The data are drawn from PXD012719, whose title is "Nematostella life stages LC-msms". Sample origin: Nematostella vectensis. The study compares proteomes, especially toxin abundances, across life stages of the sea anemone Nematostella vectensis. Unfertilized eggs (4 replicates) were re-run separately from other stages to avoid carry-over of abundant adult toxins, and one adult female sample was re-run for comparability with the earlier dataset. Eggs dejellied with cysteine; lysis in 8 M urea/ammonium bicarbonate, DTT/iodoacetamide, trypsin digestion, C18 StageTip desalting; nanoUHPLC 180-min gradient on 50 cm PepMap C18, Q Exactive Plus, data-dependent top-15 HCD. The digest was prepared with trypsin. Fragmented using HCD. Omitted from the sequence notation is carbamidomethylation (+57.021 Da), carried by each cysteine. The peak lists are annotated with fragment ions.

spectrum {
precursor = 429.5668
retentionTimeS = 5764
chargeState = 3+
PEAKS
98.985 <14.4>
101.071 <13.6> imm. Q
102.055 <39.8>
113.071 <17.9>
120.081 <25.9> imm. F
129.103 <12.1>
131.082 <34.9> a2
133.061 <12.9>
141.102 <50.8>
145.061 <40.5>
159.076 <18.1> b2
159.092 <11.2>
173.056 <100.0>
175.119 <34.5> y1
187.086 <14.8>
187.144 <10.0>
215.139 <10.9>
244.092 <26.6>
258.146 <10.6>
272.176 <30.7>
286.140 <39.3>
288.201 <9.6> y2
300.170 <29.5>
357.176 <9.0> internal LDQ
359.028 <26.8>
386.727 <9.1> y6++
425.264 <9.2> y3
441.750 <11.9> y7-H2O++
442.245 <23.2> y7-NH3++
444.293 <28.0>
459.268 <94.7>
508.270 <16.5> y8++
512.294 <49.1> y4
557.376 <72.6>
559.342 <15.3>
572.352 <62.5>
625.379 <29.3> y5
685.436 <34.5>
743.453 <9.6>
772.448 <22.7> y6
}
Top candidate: GTLDQFISHLR [0.99]
Chemical formula: C57H91N17O17; Monoisotopic mass: 1285.6779 Da; Bond coverage: 8 of 10; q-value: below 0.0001; Protein: DUF885 domain-containing protein (NEMVEDRAFT_v1g203154, A7RWF4); Precursor neutral mass: 1285.679 Da; Order taken from the database: G1-T2, D4-Q5